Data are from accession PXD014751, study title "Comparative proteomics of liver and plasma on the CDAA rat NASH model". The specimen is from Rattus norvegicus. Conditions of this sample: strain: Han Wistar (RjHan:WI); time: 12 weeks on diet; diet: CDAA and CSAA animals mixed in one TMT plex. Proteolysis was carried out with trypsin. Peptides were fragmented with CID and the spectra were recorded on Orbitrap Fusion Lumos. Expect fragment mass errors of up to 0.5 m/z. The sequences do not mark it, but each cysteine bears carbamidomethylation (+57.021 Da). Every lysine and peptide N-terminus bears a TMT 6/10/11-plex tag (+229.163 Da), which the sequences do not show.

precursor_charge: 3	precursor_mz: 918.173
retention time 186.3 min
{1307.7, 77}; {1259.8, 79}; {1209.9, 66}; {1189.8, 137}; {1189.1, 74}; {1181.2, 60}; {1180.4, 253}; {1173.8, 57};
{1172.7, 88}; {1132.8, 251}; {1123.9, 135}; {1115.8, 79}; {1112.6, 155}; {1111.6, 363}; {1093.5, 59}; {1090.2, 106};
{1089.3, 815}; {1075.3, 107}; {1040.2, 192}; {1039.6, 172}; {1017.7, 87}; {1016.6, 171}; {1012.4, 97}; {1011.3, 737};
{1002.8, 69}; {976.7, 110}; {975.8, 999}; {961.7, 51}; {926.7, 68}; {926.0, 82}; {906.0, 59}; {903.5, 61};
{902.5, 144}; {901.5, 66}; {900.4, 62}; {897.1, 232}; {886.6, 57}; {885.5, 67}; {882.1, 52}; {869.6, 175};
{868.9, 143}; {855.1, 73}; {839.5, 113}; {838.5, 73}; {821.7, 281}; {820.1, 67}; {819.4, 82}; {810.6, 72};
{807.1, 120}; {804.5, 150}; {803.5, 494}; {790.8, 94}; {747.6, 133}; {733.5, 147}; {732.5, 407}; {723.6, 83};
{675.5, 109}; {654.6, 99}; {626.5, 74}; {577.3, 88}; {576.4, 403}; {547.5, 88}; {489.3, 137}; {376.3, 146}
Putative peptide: LGEHGDSSVPVWSGVNVAGVSLK (prob. 0.99)
Modifications: only the fixed ones | Chemical formula: C117[13C]8H200N30[15N]2O37 | Bond coverage: 14 of 22 | Observed mass: 2751.497 Da | Specificity: one end was not made by the enzyme
Peak identities:
y1+	376.3
y2+	489.3
y3+	576.4
y4+	675.5
y5+	732.5
y6+	803.5
y7+	902.5
y8+	1016.6
y9+	1115.8
y10+	1172.7
y11+	1259.8
y12++	723.6
y14++	821.7
b6+	838.5
b9+	1111.6
b11+	1307.7
b11++	654.6
b12++	747.6
b13++	790.8
b14++	819.4
b15++	868.9
b16++	926.0
b17++	975.8
b18++	1011.3
b19++	1039.6
b20++	1089.3
b21++	1132.8
b22++	1189.1
y7-NH3+	885.5
b9-H2O+	1093.5
y3+ isotope	577.3
y5+ isotope	733.5
y6+ isotope	804.5
y7+ isotope	903.5
y8+ isotope	1017.7
y10+ isotope	1173.8